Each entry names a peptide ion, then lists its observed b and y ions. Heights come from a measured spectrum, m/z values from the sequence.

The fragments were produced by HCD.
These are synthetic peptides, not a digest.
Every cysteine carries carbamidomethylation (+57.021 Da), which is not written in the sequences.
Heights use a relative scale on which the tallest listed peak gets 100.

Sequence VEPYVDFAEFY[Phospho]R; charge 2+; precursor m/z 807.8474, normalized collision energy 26
175.119 2 y1
229.118 7 b2
489.234 1 b4
565.217 2 y3
588.303 2 b5
645.266 2 y9²⁺
693.792 100 y10²⁺
765.297 10 y5
912.365 7 y6
1027.392 21 y7
1126.460 14 y8
1289.524 5 y9
1386.577 13 y10

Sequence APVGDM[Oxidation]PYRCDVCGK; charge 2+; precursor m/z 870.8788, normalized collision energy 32
147.113 19 y1
169.097 61 b2
204.134 54 y2
268.166 17 b3
325.187 13 b4
364.165 100 y3
440.214 33 b5
463.233 50 y4
577.758 10 y9²⁺
578.260 7 y5
587.249 12 b6
639.766 23 b11²⁺
651.275 35 y10²⁺
689.300 8 b12²⁺
737.300 28 y12²⁺
738.291 9 y6
769.315 7 b13²⁺
786.834 8 y13²⁺
797.826 4 b14²⁺
835.360 43 y14²⁺
847.365 3 b8
894.392 16 y7
1003.467 3 b9
1057.455 5 y8
1154.508 86 y9
1278.524 37 b11
1301.544 18 y10
1377.593 16 b12
1416.570 6 y11
1473.592 30 y12
1537.623 5 b13
1572.660 10 y13
1594.645 3 b14

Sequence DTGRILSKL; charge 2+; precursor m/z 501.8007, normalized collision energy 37
132.102 100 y1
217.082 86 b2
260.197 27 y2
430.204 53 b4
444.287 15 y8²⁺
460.313 46 y4
543.289 41 b5
656.373 72 b6
743.405 78 b7
786.520 14 y7
871.500 31 b8

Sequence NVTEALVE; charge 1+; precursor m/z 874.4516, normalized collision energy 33
214.119 67 b2
247.129 11 y2
315.166 21 b3
444.209 38 b4
515.246 100 b5
628.330 46 b6
727.398 9 b7

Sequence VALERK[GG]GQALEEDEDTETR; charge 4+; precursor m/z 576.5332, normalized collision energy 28
171.113 22 b2
175.119 8 y1
253.632 13 y4²⁺
276.167 37 y2
284.197 5 b3
311.146 2 y5²⁺
375.667 3 y6²⁺
405.209 47 y3
413.239 2 b4
437.246 3 b11³⁺
480.260 3 b12³⁺
498.783 6 b8²⁺
506.257 73 y4
518.602 7 b13³⁺
534.301 16 b9²⁺
569.341 5 b5
590.844 23 b10²⁺
621.284 100 y5
655.365 31 b11²⁺
711.673 4 y17³⁺
719.886 23 b12²⁺
750.326 26 y6
777.400 69 b13²⁺
811.478 4 b6
841.921 14 b14²⁺
865.353 14 y7
899.434 16 b15²⁺
994.396 7 y8
996.559 9 b8
1067.596 8 b9
1180.680 9 b10

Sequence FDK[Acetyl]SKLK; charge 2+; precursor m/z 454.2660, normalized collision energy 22
147.113 46 y1
260.197 19 y2
263.103 49 b2
323.218 59 y5²⁺
380.732 40 y6²⁺
388.292 8 y3
433.208 36 b3
475.324 48 y4
520.240 14 b4
645.429 100 y5
648.335 15 b5
760.456 82 y6
761.419 67 b6

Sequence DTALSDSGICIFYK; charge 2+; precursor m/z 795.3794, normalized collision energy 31
147.113 38 y1
217.082 26 b2
288.119 66 b3
310.176 30 y2
401.203 15 b4
457.245 52 y3
488.235 8 b5
570.329 20 y4
651.824 2 y11²⁺
730.359 44 y5
747.316 3 b8
843.443 8 y6
900.465 28 y7
987.497 41 y8
1102.524 38 y9
1189.556 100 y10
1302.640 25 y11
1373.677 7 y12

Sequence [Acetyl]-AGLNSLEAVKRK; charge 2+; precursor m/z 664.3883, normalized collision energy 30
147.113 4 y1
171.076 13 b2
284.160 72 b3
303.214 29 y2
365.732 3 y6²⁺
398.203 19 b4
422.274 6 y7²⁺
431.309 28 y3
465.790 21 y8²⁺
485.235 42 b5
522.812 42 y9²⁺
530.377 24 y4
579.354 18 y10²⁺
591.336 15 b11²⁺
598.320 6 b6
601.414 67 y5
607.864 41 y11²⁺
727.362 5 b7
730.457 87 y6
798.399 3 b8
843.541 48 y7
930.573 72 y8
1044.616 100 y9
1157.700 3 y10
1181.664 2 b11
1214.722 5 y11

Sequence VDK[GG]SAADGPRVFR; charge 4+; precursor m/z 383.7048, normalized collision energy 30
175.119 6 y1
215.103 6 b2
229.124 1 b3²⁺
322.187 1 y2
330.182 1 y9³⁺
337.708 1 y5²⁺
366.219 100 y6²⁺
423.733 13 y7²⁺
453.233 1 b12³⁺
459.251 36 y8²⁺
494.770 26 y9²⁺
538.286 72 y10²⁺
544.273 1 b4
731.431 2 y6

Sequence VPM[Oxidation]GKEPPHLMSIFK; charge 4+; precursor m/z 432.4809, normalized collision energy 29
147.113 18 y1
197.128 2 b2
204.136 2 y3²⁺
294.181 9 y2
400.214 5 y10³⁺
438.244 3 y7²⁺
486.770 4 y8²⁺
494.297 4 y4
495.247 3 b9²⁺
510.932 9 y13³⁺
535.297 17 y9²⁺
543.283 100 y14³⁺
625.338 7 y5
692.376 12 y12²⁺
738.422 10 y6
765.894 5 y13²⁺
875.481 3 y7
972.534 2 y8
1069.586 5 y9

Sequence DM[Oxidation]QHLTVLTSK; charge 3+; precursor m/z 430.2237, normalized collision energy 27
147.113 25 y1
168.100 2 y3²⁺
224.642 14 y4²⁺
234.145 36 y2
263.070 11 b2
264.597 6 b4²⁺
274.176 4 y5²⁺
321.139 3 b5²⁺
324.700 2 y6²⁺
335.193 78 y3
371.663 10 b6²⁺
381.242 2 y7²⁺
391.128 4 b3
448.277 100 y4
449.771 17 y8²⁺
513.801 7 y9²⁺
528.187 27 b4
547.345 55 y5
587.318 11 y10²⁺
641.271 8 b5
648.393 48 y6
742.319 16 b6
761.477 15 y7
841.387 9 b7
898.536 2 y8
954.471 2 b8

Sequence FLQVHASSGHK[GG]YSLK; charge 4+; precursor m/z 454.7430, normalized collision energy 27
147.113 10 y1
260.197 2 y2
261.160 11 b2
313.176 2 b5²⁺
347.229 4 y3
376.719 1 y5²⁺
389.218 3 b3
436.227 1 b11³⁺
443.562 15 y11³⁺
445.248 6 y6²⁺
473.759 2 y7²⁺
476.585 12 y12³⁺
510.292 11 y4
517.275 4 y8²⁺
519.271 32 y13³⁺
556.965 100 y14³⁺
560.791 9 y9²⁺
596.309 25 y10²⁺
625.346 2 b5
664.839 42 y11²⁺
714.373 31 y12²⁺
752.430 11 y5
778.402 5 y13²⁺
889.489 1 y6
1120.575 3 y9
1191.612 2 y10